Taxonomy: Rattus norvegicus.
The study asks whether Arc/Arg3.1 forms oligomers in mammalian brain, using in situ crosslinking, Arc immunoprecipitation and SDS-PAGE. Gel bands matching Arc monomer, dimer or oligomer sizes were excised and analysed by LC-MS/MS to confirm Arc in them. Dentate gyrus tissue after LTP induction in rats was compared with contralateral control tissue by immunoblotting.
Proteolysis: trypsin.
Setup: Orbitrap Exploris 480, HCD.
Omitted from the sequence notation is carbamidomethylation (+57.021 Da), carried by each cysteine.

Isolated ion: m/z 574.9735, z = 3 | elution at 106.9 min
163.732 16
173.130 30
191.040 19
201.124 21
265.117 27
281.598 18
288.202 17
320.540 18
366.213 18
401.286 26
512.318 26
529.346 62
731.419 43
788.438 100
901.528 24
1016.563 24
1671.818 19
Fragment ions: 173.13 is a2, 201.12 is b2, 288.20 is y2, 366.21 is y5²⁺, 401.29 is y3, 512.32 is y4-NH3, 529.35 is y4, 731.42 is y5, 788.44 is y6, 901.53 is y7, 1016.56 is y8
Peptide call: TVYETLDIGW[Oxidation]QLLR [90%]
Modifications: oxidation on W10
Error: -0.1 ppm
Intensity explained: 77%
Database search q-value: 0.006
Source protein: V-type proton ATPase subunit B, brain isoform (Atp6v1b2, P62815)
Taxon: Rattus norvegicus